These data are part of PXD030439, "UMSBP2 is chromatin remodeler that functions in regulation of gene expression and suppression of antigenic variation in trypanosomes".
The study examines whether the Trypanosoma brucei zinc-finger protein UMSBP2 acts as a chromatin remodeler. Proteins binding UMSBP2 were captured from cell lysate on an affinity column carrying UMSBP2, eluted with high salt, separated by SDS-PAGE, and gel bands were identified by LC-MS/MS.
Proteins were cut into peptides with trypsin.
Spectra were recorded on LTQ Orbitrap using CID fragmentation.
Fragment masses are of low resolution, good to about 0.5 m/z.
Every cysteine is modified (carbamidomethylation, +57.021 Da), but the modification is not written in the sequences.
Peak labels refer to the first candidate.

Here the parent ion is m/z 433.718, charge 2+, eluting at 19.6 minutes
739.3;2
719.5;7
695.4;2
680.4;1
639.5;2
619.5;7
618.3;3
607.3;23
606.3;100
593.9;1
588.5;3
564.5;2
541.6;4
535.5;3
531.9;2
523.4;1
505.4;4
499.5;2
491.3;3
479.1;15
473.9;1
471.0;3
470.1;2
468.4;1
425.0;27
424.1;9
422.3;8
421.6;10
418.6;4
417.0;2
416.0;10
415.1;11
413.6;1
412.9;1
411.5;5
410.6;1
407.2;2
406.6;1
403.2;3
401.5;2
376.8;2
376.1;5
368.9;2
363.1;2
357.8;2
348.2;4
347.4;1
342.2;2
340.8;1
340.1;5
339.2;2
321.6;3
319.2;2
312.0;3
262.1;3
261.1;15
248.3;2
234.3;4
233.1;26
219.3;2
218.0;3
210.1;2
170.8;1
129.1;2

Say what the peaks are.
y4 at 491.3; y5 +D at 606.3; y6 +L at 719.5; b2 +FL at 261.1; b3 +D at 376.1; b4 +E at 505.4; b5 +N at 619.5; a2 at 233.1; a3 at 348.2; precursor-H2O++ at 425.0; y5 isotope at 607.3

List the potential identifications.
FLDENTK (confidence 0.95)

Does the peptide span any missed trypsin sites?
Missed sites: 0.

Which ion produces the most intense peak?
Peak m/z 606.3 -> y5: the last 5 residues (DENTK), charge 1+.